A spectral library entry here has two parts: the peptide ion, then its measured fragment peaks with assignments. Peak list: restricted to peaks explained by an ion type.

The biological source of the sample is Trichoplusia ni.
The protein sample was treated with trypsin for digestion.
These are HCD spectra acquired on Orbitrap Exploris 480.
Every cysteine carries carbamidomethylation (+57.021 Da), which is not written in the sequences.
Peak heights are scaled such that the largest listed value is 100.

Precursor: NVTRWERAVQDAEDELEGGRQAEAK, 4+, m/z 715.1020
129.102 50 y1-H2O
130.086 27 y1-NH3
147.113 36 y1
186.124 9 a2
200.139 9 y2-H2O
214.118 4 b2
218.150 63 y2
245.077 5 int. ED
408.719 15 y8 2+
471.749 4 b7 2+
473.241 5 y9 2+
529.781 11 y10 2+
594.305 9 y11 2+
678.344 36 b11 2+
710.600 8 parent-H2O 4+
710.848 17 parent-NH3 4+
711.098 21 parent-NH3 4+ isotope
751.852 7 y14 2+
759.411 4 y7
778.385 14 b13 2+
786.390 4 b6
798.417 4 y8-H2O
799.406 5 y8-NH3
809.372 4 y15 2+
814.057 4 b21 3+
816.433 19 y8
835.897 50 b14 2+
837.736 10 b22 3+
864.894 4 y16-NH3 2+
880.751 100 b23 3+
900.419 54 b15 2+
904.430 31 b24 3+
904.764 60 b24 3+ isotope
927.465 4 y9-H2O
945.477 19 y9
956.964 14 b16 2+
1021.478 11 b17 2+
Reliability: 99%

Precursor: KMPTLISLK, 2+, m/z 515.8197
129.102 100 y1-H2O
130.086 7 y1-NH3
147.113 8 y1
242.132 3 b2-H2O
243.117 4 b2-NH3
260.142 5 b2
312.193 10 int. PTL
347.228 9 y3
386.250 12 y7 2+
425.276 6 int. PTLI
460.313 5 y4
512.309 4 int. PTLIS
573.398 5 y5
625.391 3 int. PTLISL
674.446 8 y6
771.497 56 y7
902.539 10 y8
Reliability: 99%

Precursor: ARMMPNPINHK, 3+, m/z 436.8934
129.102 14 y1-H2O
130.086 10 y1-NH3
147.113 9 y1
180.097 5 b3 2+
211.119 11 b2-NH3
212.103 16 int. PN
228.145 14 b2
252.110 11 int. NH
266.162 8 y2-H2O
284.172 10 y2
304.679 16 y5 2+
325.188 7 int. NPI
331.192 6 a3
359.185 30 b3
381.189 7 y3-NH3
398.214 13 y3
431.219 4 parent-NH3 3+
431.555 4 parent-NH3 3+ isotope
462.231 25 a4
490.226 100 b4
494.273 4 y4-NH3
511.299 10 y4
591.328 4 y5-NH3
608.351 57 y5
673.336 11 int. PNPINH
701.323 33 b6
Reliability: 99%

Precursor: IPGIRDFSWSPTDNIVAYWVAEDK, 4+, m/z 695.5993
120.081 77 imm. F
136.076 63 imm. Y
159.091 61 imm. W
262.140 31 y2
314.136 33 int. PTD
428.177 41 int. PTDN
462.220 90 y4
561.286 59 y5
679.349 29 b12 2+
736.863 43 b13 2+
737.367 55 b13 2+ isotope
747.369 50 y6
793.886 97 b14 2+
910.428 58 y7
981.468 78 y8
1072.555 32 b9
1080.548 32 y9
1159.588 100 b10
Reliability: 99%

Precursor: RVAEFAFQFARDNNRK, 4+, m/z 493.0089
120.081 100 b2-NH3 2+
129.102 1 y1-H2O
130.086 1 y1-NH3
191.118 4 int. FA-CO
219.112 2 int. FA
256.176 1 b2
276.134 4 int. FQ
299.219 1 a3
327.214 7 b3
337.684 1 b6 2+
428.261 5 a4
428.723 1 y7-NH3 2+
432.557 1 y10 3+
437.235 5 y7 2+
456.256 42 b4
510.771 28 y8 2+
531.299 5 y4
565.792 3 y9-H2O 2+
566.287 13 y9-NH3 2+
574.799 38 y9 2+
603.325 31 b5
639.328 1 y10-H2O 2+
639.822 6 y10-NH3 2+
646.370 12 a6
648.333 34 y10 2+
656.352 2 b6-H2O
674.362 29 b6
683.852 16 y11 2+
757.386 3 y12 2+
757.887 3 y12 2+ isotope
793.434 3 a7
821.433 4 b7
856.436 1 y7-NH3
1003.503 2 y8-NH3
Reliability: 99%